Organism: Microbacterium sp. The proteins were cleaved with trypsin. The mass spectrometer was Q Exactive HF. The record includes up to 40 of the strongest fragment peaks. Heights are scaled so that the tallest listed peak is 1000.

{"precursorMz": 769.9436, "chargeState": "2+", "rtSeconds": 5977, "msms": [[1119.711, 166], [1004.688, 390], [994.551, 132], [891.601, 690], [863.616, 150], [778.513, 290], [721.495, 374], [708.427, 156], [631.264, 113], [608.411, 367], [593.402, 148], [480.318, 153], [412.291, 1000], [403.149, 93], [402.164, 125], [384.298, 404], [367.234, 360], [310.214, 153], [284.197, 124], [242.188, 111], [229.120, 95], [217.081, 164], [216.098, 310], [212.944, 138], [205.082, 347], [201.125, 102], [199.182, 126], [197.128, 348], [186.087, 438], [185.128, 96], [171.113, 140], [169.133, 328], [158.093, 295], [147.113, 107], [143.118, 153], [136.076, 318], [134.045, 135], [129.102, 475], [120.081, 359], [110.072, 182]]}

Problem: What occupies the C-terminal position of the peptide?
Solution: Residue: aspartate (D).

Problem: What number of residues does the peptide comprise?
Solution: It contains 15 residues.

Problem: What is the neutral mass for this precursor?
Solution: Mass (neutral) 1537.873 Da, computed as (m/z − 1.00728) × 2.

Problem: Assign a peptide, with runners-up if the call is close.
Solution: {"KLGIPVIGILDTNAD": "confident, 99%"}

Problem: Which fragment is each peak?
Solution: 134.045 = y1, 143.118 = int. LG-CO, 158.093 = int. NA-CO, 169.133 = int. PV-CO, 171.113 = int. LG, 186.087 = int. NA, 197.128 = int. PV, 201.125 = int. LD-CO, 205.082 = y2, 216.098 = int. TN, 217.081 = int. DT, 229.120 = int. LD, 242.188 = b2, 284.197 = int. LGI, 310.214 = int. IPV, 367.234 = int. GIPV, 384.298 = a4, 402.164 = y4-H2O, 403.149 = y4-NH3, 412.291 = b4, 480.318 = int. PVIGI, 593.402 = int. PVIGIL, 608.411 = b6, 631.264 = y6-NH3, 721.495 = b7, 778.513 = b8, 891.601 = b9, 1004.688 = b10, 1119.711 = b11

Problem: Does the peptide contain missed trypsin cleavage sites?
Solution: Yes: after K1 (1 in all).

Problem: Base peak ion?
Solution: The m/z 412.291 peak is b4, meaning the first 4 residues (KLGI), charge 1+.

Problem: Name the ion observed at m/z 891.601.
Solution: mz=891.601; ion=b9; description=the first 9 residues (KLGIPVIGI), charge 1+